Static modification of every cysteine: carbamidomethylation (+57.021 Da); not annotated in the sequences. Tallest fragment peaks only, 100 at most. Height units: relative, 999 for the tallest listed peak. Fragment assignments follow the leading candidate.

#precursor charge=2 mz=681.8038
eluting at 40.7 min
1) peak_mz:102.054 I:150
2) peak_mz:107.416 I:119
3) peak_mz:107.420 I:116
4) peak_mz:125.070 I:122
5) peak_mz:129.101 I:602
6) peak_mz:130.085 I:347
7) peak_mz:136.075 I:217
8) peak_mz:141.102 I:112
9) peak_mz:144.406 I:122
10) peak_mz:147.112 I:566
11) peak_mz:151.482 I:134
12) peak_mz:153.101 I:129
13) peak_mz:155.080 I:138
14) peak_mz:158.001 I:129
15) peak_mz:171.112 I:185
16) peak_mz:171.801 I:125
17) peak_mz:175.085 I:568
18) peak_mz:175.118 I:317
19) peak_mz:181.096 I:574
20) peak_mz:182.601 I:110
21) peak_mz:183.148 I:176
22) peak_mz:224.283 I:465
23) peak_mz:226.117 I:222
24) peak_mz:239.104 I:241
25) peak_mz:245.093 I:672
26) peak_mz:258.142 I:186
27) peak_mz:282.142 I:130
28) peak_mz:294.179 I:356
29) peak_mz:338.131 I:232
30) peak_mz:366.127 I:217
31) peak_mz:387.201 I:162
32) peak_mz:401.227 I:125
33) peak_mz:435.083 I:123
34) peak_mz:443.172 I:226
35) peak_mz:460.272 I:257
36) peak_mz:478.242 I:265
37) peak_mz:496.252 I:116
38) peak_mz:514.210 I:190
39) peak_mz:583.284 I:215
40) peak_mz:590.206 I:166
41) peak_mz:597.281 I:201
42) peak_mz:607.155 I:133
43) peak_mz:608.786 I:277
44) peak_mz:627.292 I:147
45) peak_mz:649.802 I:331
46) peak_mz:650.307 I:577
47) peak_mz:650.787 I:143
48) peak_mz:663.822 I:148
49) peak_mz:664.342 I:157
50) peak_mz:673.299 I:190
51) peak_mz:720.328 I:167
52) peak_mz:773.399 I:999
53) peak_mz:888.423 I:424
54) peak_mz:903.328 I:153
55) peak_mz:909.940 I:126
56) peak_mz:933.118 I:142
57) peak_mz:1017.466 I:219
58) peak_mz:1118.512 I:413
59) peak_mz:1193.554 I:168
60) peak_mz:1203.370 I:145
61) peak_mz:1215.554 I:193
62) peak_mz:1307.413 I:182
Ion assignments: imm(E) at 102.054 | y(1)-H2O at 129.101 | y(1)-NH3 at 130.085 | y(1) at 147.112 | b(2)-CH4SO at 181.096 | b(2) at 245.093 | b(3)-CH4SO at 282.142 | y(7)^2+ at 387.201 | internal-PTED at 443.172 | y(4) at 460.272 | internal-PTDEA at 514.210 | b(5) at 590.206 | internal-PTDEAL at 627.292 | p-CH4SO^2+ at 649.802 | y(7) at 773.399 | y(8) at 888.423 | b(8) at 903.328 | y(9) at 1017.466 | y(10) at 1118.512 | y(11) at 1215.554
Shortlist:
  M(ox)PTEDPTDEALK | 0.90
Modifications: oxidation on M1
Chemical formula: C56H91N13O24S
Calculated mass: 1361.6021 Da
Error: -6.6 ppm
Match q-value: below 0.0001

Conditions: Experimental condition: organism: Arabidopsis thaliana; strain: Col-0; material: purified chloroplasts from rosette leaves; time: about 9 weeks after sowing; medium: potting mix, short day (10 h light); extract: PreOmics iST lysis, S-trap tryptic digest. The peptides come from proteins digested with trypsin. The fragmentation method was HCD, and the measurements were made on Q Exactive HF.